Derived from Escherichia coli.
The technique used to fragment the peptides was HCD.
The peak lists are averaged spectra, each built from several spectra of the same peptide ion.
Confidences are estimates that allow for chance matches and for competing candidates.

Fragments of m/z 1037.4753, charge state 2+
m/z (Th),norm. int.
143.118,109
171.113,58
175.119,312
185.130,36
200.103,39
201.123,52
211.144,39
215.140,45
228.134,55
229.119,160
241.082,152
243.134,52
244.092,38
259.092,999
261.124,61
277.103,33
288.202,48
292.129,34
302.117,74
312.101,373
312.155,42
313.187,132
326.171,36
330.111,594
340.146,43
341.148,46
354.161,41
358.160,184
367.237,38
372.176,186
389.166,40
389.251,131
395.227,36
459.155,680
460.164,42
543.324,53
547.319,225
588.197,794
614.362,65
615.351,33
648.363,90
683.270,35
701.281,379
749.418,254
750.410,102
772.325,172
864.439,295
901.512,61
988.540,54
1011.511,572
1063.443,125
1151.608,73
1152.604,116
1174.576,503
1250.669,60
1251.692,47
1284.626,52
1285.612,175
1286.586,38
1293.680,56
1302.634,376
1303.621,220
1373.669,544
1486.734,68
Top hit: C(pyrocam)SVEELAQYFDTTGTTIR
P(correct): 99%
Mods: cyclised carbamidomethylation on C1
Explained intensity: 87%
Bond coverage: 14 of 17
Order taken from the database: C1-V3, G14-T15
Annotation:
175.119,y1 +R
288.202,y2 +I
389.251,y3 +T
547.319,y5 +GT
648.363,y6 +T
749.418,y7 +T
864.439,y8 +D
1011.511,y9 +F
1174.576,y10 +Y
1302.634,y11 +Q
1373.669,y12 +A
330.111,b3 +C(pyrocam)SV
459.155,b4 +E
588.197,b5 +E
701.281,b6 +L
772.325,b7 +A
1063.443,b9 +QY
1284.626,y11-H2O
1285.612,y11-NH3
312.101,b3-H2O
683.270,b6-H2O
302.117,a3
185.130,int. LA
200.103,int. AQ
201.123,int. VE-CO
215.140,int. TI
229.119,int. VE
241.082,int. EE-H2O
243.134,int. EL
259.092,int. EE
292.129,int. QY
313.187,int. LAQ
340.146,int. VEE-H2O
354.161,int. EEL-H2O
358.160,int. VEE
372.176,int. EEL
460.164,b4 isotope
750.410,y7 isotope
1303.621,y11 isotope